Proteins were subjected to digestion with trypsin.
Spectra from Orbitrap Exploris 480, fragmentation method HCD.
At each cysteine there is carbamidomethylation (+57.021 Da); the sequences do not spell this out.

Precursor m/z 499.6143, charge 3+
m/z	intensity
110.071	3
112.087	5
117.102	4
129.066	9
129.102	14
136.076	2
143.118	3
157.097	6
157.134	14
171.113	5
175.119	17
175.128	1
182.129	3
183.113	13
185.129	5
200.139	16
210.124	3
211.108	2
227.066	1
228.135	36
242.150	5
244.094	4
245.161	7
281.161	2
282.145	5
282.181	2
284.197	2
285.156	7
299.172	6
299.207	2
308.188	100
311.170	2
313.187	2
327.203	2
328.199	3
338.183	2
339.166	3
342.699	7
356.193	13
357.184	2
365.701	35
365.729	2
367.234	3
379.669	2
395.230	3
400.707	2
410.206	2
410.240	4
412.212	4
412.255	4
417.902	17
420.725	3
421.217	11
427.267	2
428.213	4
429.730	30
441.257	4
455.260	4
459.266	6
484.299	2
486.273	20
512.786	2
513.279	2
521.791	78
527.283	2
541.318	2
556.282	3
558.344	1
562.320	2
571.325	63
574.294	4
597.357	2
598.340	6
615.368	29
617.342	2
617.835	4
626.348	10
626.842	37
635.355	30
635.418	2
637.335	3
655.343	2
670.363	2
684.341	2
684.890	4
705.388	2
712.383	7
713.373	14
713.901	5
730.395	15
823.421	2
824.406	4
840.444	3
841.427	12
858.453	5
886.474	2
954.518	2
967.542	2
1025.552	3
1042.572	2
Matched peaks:
- immonium R-NH3, 112.087
- b2, 129.066
- internal GV-CO, 129.102
- internal VA-CO, 143.118
- internal GV, 157.097
- internal AI-CO, 157.134
- internal VA, 171.113
- y1, 175.119
- internal AI, 185.129
- a3, 200.139
- b3-H2O, 210.124
- b3, 228.135
- internal IQ, 242.150
- internal QN[Deamidated], 244.094
- internal VAI, 284.197
- internal GVQ, 285.156
- internal QVA, 299.172
- y6++, 308.188
- internal AIQ, 313.187
- internal VQV, 327.203
- a4, 328.199
- b4-H2O, 338.183
- b4-NH3, 339.166
- b4, 356.193
- y7-NH3++, 357.184
- y7++, 365.701
- internal QVAI, 412.255
- y8-NH3++, 421.217
- a5, 427.267
- internal AIQN[Deamidated], 428.213
- y8++, 429.730
- b5, 455.260
- y4-NH3, 484.299
- y9++, 486.273
- y10-NH3++, 513.279
- y10++, 521.791
- y5-NH3, 541.318
- y5, 558.344
- y11++, 571.325
- y6-NH3, 598.340
- y6, 615.368
- y12-NH3++, 626.842
- y12++, 635.355
- y13++, 684.890
- y7-NH3, 713.373
- y7, 730.395
- y8-NH3, 841.427
- y8, 858.453
- y9-NH3, 954.518
- y10-NH3, 1025.552
- y10, 1042.572
Proposed peptides:
1. AGVQVAIQN[Deamidated]GGGLRR (99%)
Modifications: deamidation on N9 | Calculated monoisotopic mass: 1495.8219 Da | Mass error: -0.6 ppm | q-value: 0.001